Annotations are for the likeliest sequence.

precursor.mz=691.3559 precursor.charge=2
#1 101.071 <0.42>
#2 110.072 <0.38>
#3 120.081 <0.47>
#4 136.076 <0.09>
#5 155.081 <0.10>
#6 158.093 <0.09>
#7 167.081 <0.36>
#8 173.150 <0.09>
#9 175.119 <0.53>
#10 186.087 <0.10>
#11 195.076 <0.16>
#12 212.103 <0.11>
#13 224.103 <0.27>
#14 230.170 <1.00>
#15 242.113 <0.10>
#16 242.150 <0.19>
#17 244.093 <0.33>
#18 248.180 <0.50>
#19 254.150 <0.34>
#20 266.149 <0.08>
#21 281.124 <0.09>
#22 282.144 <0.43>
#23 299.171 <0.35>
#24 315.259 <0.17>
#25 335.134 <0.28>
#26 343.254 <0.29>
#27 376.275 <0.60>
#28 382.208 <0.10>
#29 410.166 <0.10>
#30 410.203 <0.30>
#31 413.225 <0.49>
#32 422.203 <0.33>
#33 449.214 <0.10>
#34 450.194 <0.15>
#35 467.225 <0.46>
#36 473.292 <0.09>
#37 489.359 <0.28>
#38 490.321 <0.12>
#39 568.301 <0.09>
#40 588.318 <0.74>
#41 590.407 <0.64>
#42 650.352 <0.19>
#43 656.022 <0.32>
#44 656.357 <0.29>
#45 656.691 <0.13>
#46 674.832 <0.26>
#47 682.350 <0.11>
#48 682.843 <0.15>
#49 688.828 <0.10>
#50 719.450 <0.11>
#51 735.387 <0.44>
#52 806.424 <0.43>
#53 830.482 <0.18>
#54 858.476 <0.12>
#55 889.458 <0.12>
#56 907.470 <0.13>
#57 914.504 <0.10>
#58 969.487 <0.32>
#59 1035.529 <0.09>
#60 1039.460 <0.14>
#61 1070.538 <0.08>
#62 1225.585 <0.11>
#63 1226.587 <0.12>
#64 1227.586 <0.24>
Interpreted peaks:
m/z 175.119: y1 +R
m/z 413.225: y3 +TH
m/z 1039.460: y8
m/z 343.254: b1 +[TMT6plex]-L
m/z 490.321: b2 +F
m/z 969.487: b6
m/z 1070.538: b7 +T
m/z 158.093: y1-NH3
m/z 315.259: a1
m/z 682.350: precursor-H2O++
m/z 682.843: precursor-NH3++
m/z 110.072: Imm-H
m/z 120.081: Imm-F
m/z 136.076: Imm-Y
m/z 230.170: intact tag
Peptide matches:
* [TMT6plex]-LFSYNDTHR (high, 90%)
Modified residues: a TMT 6/10/11-plex tag on the N-terminus; Molecular formula: C59[13C]4H93N16[15N]O18; Monoisotopic mass: 1380.6989 Da; Mass error: -1.2 ppm; Intensity explained: 27%; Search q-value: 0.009; Precursor neutral mass: 1380.697 Da; Order not fixed by the main ion series: S3-D6

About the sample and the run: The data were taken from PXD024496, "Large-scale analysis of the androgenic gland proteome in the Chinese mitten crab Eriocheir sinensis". Species of origin: Eriocheir sinensis. The sample: material: androgenic gland. Proteins were cut into peptides with trypsin. For these measurements the instrument was Q Exactive HF and fragmentation was done by HCD.